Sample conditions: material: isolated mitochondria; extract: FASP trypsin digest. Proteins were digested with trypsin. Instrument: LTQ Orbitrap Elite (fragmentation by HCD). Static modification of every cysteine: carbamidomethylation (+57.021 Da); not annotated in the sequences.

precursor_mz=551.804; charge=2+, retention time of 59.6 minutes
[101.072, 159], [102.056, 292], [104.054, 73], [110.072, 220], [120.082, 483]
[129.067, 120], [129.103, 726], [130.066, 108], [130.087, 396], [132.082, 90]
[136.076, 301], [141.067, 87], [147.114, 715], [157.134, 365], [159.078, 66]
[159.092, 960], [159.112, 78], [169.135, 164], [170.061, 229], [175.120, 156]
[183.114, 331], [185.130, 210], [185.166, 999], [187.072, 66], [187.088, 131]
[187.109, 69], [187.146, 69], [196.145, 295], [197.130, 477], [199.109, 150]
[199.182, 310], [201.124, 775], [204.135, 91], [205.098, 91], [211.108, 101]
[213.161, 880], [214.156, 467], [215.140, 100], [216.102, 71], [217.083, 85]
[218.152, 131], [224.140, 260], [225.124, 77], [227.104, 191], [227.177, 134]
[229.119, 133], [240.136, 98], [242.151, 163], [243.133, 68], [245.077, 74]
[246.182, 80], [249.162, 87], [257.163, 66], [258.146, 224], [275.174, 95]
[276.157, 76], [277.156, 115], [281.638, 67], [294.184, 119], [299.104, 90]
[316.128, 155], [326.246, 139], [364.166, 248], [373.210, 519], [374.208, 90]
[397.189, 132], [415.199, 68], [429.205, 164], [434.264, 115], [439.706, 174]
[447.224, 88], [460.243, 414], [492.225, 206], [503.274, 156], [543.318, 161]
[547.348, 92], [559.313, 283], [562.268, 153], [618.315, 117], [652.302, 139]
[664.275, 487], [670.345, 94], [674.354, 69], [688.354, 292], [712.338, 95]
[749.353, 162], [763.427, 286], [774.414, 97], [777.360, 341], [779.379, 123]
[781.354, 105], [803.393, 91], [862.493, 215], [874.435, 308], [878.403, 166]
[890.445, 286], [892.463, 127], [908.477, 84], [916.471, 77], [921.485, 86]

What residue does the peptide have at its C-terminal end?
K = lysine.

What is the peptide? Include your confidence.
IVILGDGACGK [very strong, 99%]

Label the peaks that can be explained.
129.103	y1-H2O
130.087	y1-NH3
147.114	y1
185.166	a2
187.109	y2-NH3
204.135	y2
213.161	b2
326.246	b3
364.166	y3
492.225	y5
664.275	y7
777.360	y8
890.445	y9
Likely co-fragmented peptide: EVWEVSPEK/2 at m/z 551.78, with b2 229.119, y2 276.157, y3 373.210, b3 415.199, y4 460.243, y5 559.313, y6 688.354, y7 874.435